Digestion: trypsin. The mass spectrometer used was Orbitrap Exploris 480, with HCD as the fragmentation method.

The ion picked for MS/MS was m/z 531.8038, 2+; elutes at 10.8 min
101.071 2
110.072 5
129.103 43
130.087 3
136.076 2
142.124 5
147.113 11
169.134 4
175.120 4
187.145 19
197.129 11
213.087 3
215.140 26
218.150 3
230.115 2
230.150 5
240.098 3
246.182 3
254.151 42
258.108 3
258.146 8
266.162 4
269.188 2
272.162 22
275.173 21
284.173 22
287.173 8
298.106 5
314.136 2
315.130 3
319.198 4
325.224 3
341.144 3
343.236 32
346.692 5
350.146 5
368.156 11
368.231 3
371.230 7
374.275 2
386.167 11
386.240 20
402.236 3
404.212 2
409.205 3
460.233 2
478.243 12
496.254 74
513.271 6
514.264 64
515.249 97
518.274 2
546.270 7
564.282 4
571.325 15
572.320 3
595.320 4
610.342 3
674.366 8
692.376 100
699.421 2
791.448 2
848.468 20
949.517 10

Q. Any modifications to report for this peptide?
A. None.

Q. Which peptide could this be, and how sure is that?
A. ITGVPVPDHK
Estimated confidence: near certain
Other possibilities: nothing close

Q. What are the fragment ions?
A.
ion	m/z
H immonium	110.072
y1-H2O	129.103
y1-NH3	130.087
y1	147.113
a2	187.145
b2-H2O	197.129
PD internal	213.087
b2	215.140
b3-H2O	254.151
TGV internal	258.146
y2-H2O	266.162
b3	272.162
y2	284.173
a4	343.236
y6(2+)	346.692
PDH internal	350.146
b4	371.230
y4-H2O	478.243
y4	496.254
PVPDH internal	546.270
y5	595.320
y6-H2O	674.366
y6	692.376
y7	791.448
y8	848.468
y9	949.517

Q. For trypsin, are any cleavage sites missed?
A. None present.

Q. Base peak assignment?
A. What appears at m/z 692.376 is y6, namely the last 6 residues (PVPDHK), charge 1+.

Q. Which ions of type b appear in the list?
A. b2, b3 and b4.